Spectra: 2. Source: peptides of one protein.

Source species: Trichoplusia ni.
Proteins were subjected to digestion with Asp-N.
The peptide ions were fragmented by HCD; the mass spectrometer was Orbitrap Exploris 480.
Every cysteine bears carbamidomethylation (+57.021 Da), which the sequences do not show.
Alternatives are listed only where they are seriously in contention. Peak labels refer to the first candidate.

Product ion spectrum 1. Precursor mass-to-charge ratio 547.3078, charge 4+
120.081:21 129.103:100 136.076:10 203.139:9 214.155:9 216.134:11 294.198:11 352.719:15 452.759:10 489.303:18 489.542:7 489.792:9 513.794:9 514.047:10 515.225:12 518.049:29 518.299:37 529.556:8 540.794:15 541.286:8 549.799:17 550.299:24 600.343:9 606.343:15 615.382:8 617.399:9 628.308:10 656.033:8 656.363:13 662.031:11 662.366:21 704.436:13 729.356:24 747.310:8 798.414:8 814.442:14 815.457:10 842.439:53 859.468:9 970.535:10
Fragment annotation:
- 203.14: y2 +IA
- 489.30: y5 +SKA
- 617.40: y6 +K
- 704.44: y7 +S
- 352.72: y7^2+
- 452.76: y9^2+ +AE
- 515.23: b4
- 628.31: b5 +L
- 729.36: b6 +T
- 842.44: b7 +L
- 970.54: b8 +K
- 549.80: b9^2+ +Q
- 606.34: b10^2+ +I
- 662.03: b18^3+
- 815.46: y8-H2O
- 600.34: y12-NH3^2+
- 540.79: b9-H2O^2+
- 541.29: b9-NH3^2+
- 814.44: a7
- 216.13: internal SK
- 550.30: b9^2+ isotope
- 662.37: b18^3+ isotope
What it could be:
1. DNRELTLKQIAAESKSKAIA | secure, 99%

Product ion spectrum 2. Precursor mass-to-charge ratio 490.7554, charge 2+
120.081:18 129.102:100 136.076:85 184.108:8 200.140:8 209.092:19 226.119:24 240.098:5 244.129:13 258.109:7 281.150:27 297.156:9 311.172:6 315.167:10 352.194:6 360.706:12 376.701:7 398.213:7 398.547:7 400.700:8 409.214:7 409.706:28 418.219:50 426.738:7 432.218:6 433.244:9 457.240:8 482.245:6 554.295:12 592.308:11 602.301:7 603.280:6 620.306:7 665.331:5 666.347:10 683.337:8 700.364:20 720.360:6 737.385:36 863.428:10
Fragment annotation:
- 281.15: y2 +YV
- 666.35: y5 +KEQ
- 737.39: y6 +A
- 433.24: y7^2+ +K
- 244.13: b2 +DK
- 315.17: b3 +A
- 700.36: b6 +KEQ
- 863.43: b7 +Y
- 432.22: b7^2+
- 720.36: y6-NH3
- 226.12: b2-H2O
- 297.16: b3-H2O
- 554.30: b5-H2O
- 683.34: b6-NH3
- 482.25: parent-NH3^2+
- 200.14: internal KA
- 240.10: internal EQ-H2O
- 258.11: internal EQ
- 457.24: internal AKEQ
- 136.08: imm(Y)
What it could be:
1. DKAKEQYV | secure, 99%

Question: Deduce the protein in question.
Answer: Gastrula zinc finger protein xFG20-1-like isoform X2 (LOC113505463, A0A7E5WUL1).

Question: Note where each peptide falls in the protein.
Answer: DNRELTLKQIAAESKSKAIA (546-565), DKAKEQYV (566-573).

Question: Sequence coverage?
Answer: A total of 28 of 573 residues (5%).